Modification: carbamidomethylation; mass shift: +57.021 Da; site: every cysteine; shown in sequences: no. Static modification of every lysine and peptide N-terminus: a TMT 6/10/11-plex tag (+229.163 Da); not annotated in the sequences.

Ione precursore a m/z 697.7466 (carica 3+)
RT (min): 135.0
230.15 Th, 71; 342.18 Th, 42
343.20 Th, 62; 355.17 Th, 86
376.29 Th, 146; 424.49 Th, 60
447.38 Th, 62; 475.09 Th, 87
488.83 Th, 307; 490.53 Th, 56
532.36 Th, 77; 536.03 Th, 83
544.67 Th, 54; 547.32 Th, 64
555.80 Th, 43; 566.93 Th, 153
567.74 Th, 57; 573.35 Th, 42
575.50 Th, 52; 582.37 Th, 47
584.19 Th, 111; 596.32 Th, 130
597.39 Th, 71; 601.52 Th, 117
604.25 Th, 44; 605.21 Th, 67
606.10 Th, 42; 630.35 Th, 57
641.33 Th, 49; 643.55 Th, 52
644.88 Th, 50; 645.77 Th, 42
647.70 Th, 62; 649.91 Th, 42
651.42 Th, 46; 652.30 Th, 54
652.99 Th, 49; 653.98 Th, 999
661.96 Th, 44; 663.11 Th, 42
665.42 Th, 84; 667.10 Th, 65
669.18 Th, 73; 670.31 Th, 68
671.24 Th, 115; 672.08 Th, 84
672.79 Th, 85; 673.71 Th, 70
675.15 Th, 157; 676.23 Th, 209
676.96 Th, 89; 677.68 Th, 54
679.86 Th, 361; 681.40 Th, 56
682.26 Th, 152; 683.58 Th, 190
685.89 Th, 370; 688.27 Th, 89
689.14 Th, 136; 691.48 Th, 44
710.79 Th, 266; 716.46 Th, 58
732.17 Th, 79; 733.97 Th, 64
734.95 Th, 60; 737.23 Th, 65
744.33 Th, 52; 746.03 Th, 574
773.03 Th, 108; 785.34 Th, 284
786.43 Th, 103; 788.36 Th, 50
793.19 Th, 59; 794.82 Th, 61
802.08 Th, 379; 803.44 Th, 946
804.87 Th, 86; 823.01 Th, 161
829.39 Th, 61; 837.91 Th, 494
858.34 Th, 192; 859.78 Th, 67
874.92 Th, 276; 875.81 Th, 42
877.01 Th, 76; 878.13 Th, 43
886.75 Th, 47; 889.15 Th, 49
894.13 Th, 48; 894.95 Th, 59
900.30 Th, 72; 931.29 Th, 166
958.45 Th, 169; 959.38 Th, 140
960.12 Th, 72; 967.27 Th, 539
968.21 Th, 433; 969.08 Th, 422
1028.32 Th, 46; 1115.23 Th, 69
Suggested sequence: IFKESQDLAIAIER
Match probability: 99%
Alternative assignments: none close
Mass error: +1.8 ppm
Cleavages seen: 7 of 13
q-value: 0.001
Protein's organism: Homo sapiens
Peaks accounted for:
653.98	b7++
746.03	b9++
837.91	b11++
488.83	b4++
785.34	y7
874.92	y13++
710.79	b8++
596.32	b6++
601.52	y5
786.43	y7 13C
343.20	b1

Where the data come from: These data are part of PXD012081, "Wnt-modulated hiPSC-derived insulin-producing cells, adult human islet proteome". The sample originates from Homo sapiens. Cleavage enzyme: trypsin. Instrument and fragmentation method: Orbitrap Fusion, CID. Fragment m/z values are accurate only to about 0.5.